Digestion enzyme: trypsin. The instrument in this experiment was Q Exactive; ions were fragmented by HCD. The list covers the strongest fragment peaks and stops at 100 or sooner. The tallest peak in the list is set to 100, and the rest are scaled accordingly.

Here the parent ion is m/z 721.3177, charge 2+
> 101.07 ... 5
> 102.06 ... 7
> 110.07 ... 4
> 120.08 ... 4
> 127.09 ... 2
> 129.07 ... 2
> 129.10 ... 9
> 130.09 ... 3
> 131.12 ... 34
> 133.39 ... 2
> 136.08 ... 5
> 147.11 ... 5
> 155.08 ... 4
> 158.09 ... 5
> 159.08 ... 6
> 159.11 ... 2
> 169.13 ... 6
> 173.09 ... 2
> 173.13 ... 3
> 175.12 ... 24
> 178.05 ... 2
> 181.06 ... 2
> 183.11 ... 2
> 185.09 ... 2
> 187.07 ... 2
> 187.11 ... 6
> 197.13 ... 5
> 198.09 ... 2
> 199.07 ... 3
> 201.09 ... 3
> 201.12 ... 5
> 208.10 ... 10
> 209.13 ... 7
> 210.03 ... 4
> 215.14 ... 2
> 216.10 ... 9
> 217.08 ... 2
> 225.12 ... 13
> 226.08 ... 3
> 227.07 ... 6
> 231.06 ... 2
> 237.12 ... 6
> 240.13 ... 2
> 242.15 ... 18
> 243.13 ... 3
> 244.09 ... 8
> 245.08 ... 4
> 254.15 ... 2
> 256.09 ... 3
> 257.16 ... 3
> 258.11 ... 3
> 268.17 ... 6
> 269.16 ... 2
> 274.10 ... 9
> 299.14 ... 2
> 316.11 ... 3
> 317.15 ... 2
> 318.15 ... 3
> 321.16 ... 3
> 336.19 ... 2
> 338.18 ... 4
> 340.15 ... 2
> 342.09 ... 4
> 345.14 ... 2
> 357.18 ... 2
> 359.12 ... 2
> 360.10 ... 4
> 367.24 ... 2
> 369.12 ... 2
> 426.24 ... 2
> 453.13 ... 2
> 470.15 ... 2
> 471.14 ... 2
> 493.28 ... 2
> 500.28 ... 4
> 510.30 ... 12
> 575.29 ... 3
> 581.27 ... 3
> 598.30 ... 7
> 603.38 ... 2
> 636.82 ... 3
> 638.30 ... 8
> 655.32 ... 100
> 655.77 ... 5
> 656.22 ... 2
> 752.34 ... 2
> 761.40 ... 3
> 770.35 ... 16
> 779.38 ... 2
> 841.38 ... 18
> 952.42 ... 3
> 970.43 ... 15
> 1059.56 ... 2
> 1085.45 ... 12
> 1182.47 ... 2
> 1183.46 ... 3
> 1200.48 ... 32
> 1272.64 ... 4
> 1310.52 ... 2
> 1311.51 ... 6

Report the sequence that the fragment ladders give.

Precursor (2+) at m/z 721.3177: neutral mass 1440.621 Da.

The y-ion series, read from the C-terminus, with a start of 19.018 (water plus a proton):
y1 175.12: +156.10 = R
y2 338.18: +163.06 = Y
y4 598.30: +260.12 = perhaps L/I + M(+15.99), or P + Y (order unknown)
y5 655.32: +57.02 = G
y6 770.35: +115.03 = D
y7 841.38: +71.03 = A
y8 970.43: +129.05 = E
y9 1085.45: +115.02 = D
y10 1200.48: +115.03 = D
Spacing between the final y ion and MH+: 241.15 = perhaps L/I + Q (order unknown)

We read the b series from the N-terminus, starting from a proton (1.007):
b2 242.15: +241.14 = perhaps L/I + Q (order unknown)
b3 357.18: +115.03 = D

That gives [241.14]DDEADG[260.12]YR; these steps do not settle the rest.

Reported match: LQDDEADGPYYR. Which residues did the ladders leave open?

241.14: LQ, 241.143 by calculation
260.12: PY, 260.116 by calculation
Calculated mass 1440.616 Da; observed 1440.621 Da.

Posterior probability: 99%
Annotation: immonium Q at 101.07, immonium E at 102.06, internal-GP-CO at 127.09, immonium Y at 136.08, internal-GP at 155.08, y1-NH3 at 158.09, internal-AD-CO at 159.08, internal-EA-CO at 173.09, y1 at 175.12, internal-AD at 187.07, internal-EA at 201.09, internal-QD-CO at 216.10, internal-DE-CO at 217.08, b2-NH3 at 225.12, internal-DE-H2O at 227.07, internal-DD at 231.06, b2 at 242.15, internal-QD at 244.09, internal-DE at 245.08, internal-DEA at 316.11, internal-GPY at 318.15, y2-NH3 at 321.16, y2 at 338.18, b3-NH3 at 340.15, internal-DDE-H2O at 342.09, b3 at 357.18, internal-QDD at 359.12, internal-DDE at 360.10, y4-NH3 at 581.27, y4 at 598.30, y5-NH3 at 638.30, y5 at 655.32, y11-H2O++ at 655.77, y6-H2O at 752.34, y6 at 770.35, y7 at 841.38, y8-H2O at 952.42, y8 at 970.43, y9 at 1085.45, y10-H2O at 1182.47, y10-NH3 at 1183.46, y10 at 1200.48, y11-H2O at 1310.52, y11-NH3 at 1311.51